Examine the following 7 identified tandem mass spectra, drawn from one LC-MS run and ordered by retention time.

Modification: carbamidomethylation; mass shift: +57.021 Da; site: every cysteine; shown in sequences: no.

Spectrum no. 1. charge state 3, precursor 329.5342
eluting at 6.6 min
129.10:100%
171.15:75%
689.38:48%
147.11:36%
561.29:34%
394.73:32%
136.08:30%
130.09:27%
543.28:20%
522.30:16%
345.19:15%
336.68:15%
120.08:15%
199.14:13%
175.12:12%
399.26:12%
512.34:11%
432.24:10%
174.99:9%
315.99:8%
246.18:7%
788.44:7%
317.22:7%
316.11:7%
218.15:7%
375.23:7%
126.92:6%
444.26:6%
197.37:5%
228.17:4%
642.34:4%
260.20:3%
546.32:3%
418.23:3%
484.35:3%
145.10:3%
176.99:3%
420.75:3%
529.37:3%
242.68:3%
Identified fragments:
- 147.11: y1
- 246.18: y2
- 317.22: y3
- 432.24: y4
- 561.29: y5
- 689.38: y6
- 345.19: y6^2+
- 788.44: y7
- 394.73: y7^2+
- 444.26: y8^2+
- 199.14: b2
- 420.75: b8^2+
- 129.10: y1-18
- 130.09: y1-17
- 228.17: y2-18
- 543.28: y5-18
- 336.68: y6-17^2+
- 171.15: a2
- 316.11: EDA internal
Proposed sequence: VVVKEDAVK, 0.99

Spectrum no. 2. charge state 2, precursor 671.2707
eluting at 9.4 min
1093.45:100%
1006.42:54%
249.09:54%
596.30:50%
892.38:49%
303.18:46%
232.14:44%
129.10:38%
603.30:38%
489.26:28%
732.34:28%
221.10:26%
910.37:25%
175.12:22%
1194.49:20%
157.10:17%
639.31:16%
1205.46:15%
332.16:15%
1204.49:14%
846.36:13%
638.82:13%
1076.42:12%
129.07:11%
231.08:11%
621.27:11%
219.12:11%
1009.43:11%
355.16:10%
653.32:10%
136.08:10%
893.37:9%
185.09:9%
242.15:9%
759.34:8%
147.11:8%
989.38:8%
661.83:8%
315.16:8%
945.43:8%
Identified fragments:
- 175.12: y1
- 232.14: y2
- 303.18: y3
- 489.26: y4
- 603.30: y5
- 732.34: y6
- 892.38: y7
- 1006.42: y8
- 1093.45: y9
- 1194.49: y10
- 249.09: b2
- 989.38: y8-17
- 1076.42: y9-17
- 185.09: b2-64
- 231.08: b2-18
- 221.10: a2
- 129.07: AG internal
Proposed sequence: M[Oxidation]TSNCENWAGR, 0.99

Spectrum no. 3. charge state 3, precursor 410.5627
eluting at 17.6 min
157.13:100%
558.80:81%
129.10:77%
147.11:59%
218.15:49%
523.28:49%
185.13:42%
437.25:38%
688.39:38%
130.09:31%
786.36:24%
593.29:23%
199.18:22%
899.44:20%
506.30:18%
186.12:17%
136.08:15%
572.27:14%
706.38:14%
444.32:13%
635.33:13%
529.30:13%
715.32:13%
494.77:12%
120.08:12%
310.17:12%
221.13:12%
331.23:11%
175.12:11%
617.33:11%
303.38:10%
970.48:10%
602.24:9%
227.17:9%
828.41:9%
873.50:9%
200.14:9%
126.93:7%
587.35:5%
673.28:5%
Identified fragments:
- 147.11: y1
- 218.15: y2
- 331.23: y3
- 444.32: y4
- 688.39: y6
- 873.50: y8
- 437.25: y8^2+
- 494.77: y9^2+
- 523.28: y10^2+
- 558.80: y11^2+
- 185.13: b2
- 786.36: b8
- 899.44: b9
- 129.10: y1-18
- 130.09: y1-17
- 200.14: y2-18
- 157.13: a2
- 186.12: GK internal
- 199.18: LL-28 internal
- 227.17: LL internal
Proposed sequence: LAGDGKEDLLAK, 0.99

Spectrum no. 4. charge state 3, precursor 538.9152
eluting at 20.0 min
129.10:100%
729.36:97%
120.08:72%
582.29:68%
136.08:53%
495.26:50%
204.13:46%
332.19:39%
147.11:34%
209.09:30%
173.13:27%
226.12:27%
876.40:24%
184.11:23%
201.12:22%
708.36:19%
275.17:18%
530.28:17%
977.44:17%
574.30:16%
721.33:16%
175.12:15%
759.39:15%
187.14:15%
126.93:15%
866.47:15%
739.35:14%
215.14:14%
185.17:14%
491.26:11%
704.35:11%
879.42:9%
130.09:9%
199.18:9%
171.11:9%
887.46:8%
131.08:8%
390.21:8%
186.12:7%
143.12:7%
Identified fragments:
- 147.11: y1
- 204.13: y2
- 275.17: y3
- 332.19: y4
- 495.26: y5
- 582.29: y6
- 729.36: y7
- 876.40: y8
- 977.44: y9
- 390.21: b3
- 491.26: b4
- 739.35: b6
- 129.10: y1-18
- 130.09: y1-17
- 186.12: y2-18
- 226.12: b2-17
- 574.30: b5-64
- 721.33: b6-18
- 120.08: imm(F)
- 136.08: imm(Y)
Proposed sequence: NKFTM[Oxidation]TM[Oxidation]FSYGAGK, 0.99

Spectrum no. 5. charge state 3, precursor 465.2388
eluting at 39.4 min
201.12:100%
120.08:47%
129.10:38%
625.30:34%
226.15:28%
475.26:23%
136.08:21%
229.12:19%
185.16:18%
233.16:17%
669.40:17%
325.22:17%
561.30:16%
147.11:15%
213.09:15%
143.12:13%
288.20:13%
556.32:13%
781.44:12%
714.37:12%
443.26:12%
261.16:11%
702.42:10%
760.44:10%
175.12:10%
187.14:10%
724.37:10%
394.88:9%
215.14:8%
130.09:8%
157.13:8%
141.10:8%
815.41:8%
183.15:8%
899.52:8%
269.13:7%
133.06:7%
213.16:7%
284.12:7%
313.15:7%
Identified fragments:
- 147.11: y1
- 625.30: y5
- 313.15: y5^2+
- 724.37: y6
- 475.26: y8^2+
- 229.12: b2
- 129.10: y1-18
- 130.09: y1-17
- 561.30: y5-64
- 443.26: y8-64^2+
- 201.12: a2
- 325.22: PKV internal
- 136.08: imm(Y)
Proposed sequence: DITDPKVPAYM[Oxidation]K, 0.90

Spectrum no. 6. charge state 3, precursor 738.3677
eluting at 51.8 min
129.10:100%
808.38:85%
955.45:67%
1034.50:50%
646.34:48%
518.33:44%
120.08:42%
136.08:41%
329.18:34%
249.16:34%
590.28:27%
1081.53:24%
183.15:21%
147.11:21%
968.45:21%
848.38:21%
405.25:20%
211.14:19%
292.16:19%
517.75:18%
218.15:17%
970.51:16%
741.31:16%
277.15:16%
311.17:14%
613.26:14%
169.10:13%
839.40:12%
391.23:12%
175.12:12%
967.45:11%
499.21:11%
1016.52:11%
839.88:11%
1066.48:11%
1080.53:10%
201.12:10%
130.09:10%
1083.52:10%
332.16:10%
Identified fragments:
- 147.11: y1
- 218.15: y2
- 590.28: y5
- 808.38: y7
- 955.45: y8
- 1083.52: y9
- 848.38: y16^2+
- 277.15: b2
- 405.25: b3
- 518.33: b4
- 129.10: y1-18
- 130.09: y1-17
- 201.12: y2-17
- 329.18: y3-18
- 1066.48: y9-17
- 839.88: y16-17^2+
- 249.16: a2
- 169.10: PA internal
- 183.15: IP-28 internal
- 211.14: IP internal
- 292.16: YK internal
- 499.21: PAGSGE internal
- 120.08: imm(F)
- 136.08: imm(Y)
Proposed sequence: IYKIPAGSGENQFAFNEEAK, 0.99

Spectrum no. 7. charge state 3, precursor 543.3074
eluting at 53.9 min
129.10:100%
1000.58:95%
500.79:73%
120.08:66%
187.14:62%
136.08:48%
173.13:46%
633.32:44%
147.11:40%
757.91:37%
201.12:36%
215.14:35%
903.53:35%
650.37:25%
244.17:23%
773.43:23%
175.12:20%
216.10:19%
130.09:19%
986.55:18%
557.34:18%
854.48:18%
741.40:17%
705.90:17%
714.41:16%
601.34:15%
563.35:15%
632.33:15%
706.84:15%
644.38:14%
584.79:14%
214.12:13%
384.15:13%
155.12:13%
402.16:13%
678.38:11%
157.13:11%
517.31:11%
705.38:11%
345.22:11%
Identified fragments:
- 147.11: y1
- 563.35: y5
- 678.38: y6
- 903.53: y8
- 1000.58: y9
- 500.79: y9^2+
- 557.34: y10^2+
- 650.37: y12^2+
- 757.91: y14^2+
- 201.12: b2
- 741.40: b14^2+
- 129.10: y1-18
- 130.09: y1-17
- 173.13: a2
- 216.10: SQ internal
- 402.16: SQAD internal
- 120.08: imm(F)
Proposed sequence: LSQADLPPKDVGFIK, 0.99

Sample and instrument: The peptides come from proteins digested with trypsin. For these spectra the fragmentation method was HCD.